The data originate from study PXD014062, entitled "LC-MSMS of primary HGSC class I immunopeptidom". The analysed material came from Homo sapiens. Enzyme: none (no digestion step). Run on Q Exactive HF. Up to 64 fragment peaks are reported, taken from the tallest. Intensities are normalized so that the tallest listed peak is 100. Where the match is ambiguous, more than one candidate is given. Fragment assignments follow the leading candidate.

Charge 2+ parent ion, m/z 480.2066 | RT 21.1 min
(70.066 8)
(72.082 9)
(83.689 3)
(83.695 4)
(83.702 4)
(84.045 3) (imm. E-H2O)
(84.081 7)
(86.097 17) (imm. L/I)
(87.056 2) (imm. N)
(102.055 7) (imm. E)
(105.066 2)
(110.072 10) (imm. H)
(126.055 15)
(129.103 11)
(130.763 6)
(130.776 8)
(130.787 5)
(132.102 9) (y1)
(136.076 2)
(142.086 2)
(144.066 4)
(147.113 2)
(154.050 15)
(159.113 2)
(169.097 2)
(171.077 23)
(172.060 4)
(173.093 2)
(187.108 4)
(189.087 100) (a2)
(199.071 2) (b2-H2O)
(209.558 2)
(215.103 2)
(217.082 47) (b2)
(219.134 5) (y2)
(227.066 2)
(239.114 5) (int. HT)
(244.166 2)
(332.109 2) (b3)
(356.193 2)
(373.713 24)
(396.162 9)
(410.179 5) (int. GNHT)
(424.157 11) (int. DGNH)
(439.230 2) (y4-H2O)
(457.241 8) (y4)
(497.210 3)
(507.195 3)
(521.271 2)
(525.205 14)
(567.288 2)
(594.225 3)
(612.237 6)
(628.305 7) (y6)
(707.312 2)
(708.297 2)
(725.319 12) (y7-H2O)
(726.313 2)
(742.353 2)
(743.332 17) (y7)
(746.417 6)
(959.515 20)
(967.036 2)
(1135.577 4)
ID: SEDGNHTSL
Chance of being right: 0.99
Mods: none; Chemical formula: C37H58N12O18; Error: -0.6 ppm; From protein: Zinc finger protein 354C (ZNF354C, Q86Y25); Taxon: Homo sapiens; Precursor neutral mass: 958.399 Da